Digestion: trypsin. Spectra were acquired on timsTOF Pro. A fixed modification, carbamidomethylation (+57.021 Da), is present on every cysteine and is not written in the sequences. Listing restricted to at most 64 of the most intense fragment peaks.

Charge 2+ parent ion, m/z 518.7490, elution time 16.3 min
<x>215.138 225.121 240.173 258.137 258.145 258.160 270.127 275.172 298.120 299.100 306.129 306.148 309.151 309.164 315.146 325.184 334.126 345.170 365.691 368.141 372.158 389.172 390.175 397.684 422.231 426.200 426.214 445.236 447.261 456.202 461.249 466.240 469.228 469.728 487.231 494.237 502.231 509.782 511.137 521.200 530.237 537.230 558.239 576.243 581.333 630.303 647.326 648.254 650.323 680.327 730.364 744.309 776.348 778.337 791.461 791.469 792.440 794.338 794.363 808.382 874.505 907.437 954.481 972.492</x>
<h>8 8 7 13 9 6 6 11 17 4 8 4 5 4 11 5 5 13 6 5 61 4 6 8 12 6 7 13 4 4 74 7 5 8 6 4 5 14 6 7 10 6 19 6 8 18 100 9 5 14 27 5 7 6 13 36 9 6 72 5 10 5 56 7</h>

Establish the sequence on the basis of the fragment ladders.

Precursor m/z 518.7490 at 2+ works out to 1035.483 Da neutral mass.

Here is the y series, read from the C-terminus and starting from water plus a proton (19.018):
y2 275.172: +256.154 = maybe K + Q; order not shown
y3 461.249: +186.077 = W
y4 647.326: +186.077 = W
y5 794.363: +147.037 = M(+15.99)
y6 907.437: +113.074 = L/I
Beyond the last y ion, up to the whole peptide (MH+): 129.05 = E

From a start of one proton (1.007), the b ions read from the N-terminal end:
b? 390.175: +389.168 = residues not identified by this step
b? 576.243: +186.068 = W
Remaining mass between the last b ion and MH+ - H2O: 442.24 = residues not identified by this step

Reading, N- to C-terminus: ELM[Oxidation]WW[256.154 Da] (unresolved stretches are given as masses). L stands for leucine or isoleucine, which have the same mass.

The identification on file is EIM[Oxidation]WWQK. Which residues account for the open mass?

Gap 256.154 -> QK (256.154)
Its calculated mass is 1035.485 Da, and the precursor gives 1035.483.

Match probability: 99%
Marked peaks:
647.326,y4
461.249,y3
794.363,y5
372.158,b3-H2O
730.364,y5-CH4SO
558.239,b4-H2O
630.303,y4-NH3
315.146,int WQ
275.172,y2
258.145,y2-NH3
648.254,int M[Oxidation]WWQ
225.121,b2-H2O
215.138,a2
397.684,y5^2
390.175,b3
576.243,b4
744.309,b5-H2O
907.437,y6
389.172,y5-NH3^2